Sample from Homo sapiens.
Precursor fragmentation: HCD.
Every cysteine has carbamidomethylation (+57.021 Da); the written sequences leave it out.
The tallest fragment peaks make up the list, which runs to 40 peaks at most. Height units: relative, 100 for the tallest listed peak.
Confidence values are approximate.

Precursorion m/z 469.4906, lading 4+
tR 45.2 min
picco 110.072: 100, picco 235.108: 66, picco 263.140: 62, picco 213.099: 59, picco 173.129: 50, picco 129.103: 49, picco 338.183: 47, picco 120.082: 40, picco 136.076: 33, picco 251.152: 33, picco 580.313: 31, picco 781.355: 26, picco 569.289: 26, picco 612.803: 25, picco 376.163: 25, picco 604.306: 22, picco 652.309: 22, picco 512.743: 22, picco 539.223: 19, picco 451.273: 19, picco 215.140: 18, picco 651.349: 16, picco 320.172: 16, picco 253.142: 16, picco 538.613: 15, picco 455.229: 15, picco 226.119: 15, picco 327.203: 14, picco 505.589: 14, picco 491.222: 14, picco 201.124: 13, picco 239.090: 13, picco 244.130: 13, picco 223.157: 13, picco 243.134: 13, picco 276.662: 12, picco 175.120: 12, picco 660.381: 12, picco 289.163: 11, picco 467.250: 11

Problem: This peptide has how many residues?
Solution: 16 amino acid residues.

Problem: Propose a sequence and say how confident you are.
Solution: SLHLEASLDKELYYHG - very high, 99%

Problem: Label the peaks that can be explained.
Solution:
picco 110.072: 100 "imm H", picco 235.108: 66 "?", picco 263.140: 62 "?", picco 213.099: 59 "y2", picco 173.129: 50 "a2", picco 129.103: 49 "?", picco 338.183: 47 "b3", picco 120.082: 40 "?", picco 136.076: 33 "imm Y", picco 251.152: 33 "internal LH", picco 580.313: 31 "b5", picco 781.355: 26 "y6", picco 569.289: 26 "y9²⁺", picco 612.803: 25 "y10²⁺", picco 376.163: 25 "y3", picco 604.306: 22 "?", picco 652.309: 22 "y5", picco 512.743: 22 "y8²⁺", picco 539.223: 19 "y4", picco 451.273: 19 "b4", picco 215.140: 18 "internal LE-CO", picco 651.349: 16 "b6", picco 320.172: 16 "b3-H2O", picco 253.142: 16 "?", picco 538.613: 15 "?", picco 455.229: 15 "y7²⁺", picco 226.119: 15 "?", picco 327.203: 14 "?", picco 505.589: 14 "?", picco 491.222: 14 "?", picco 201.124: 13 "b2", picco 239.090: 13 "?", picco 244.130: 13 "internal DK", picco 223.157: 13 "internal LH-CO", picco 243.134: 13 "internal LE", picco 276.662: 12 "?", picco 175.120: 12 "?", picco 660.381: 12 "?", picco 289.163: 11 "?", picco 467.250: 11 "?"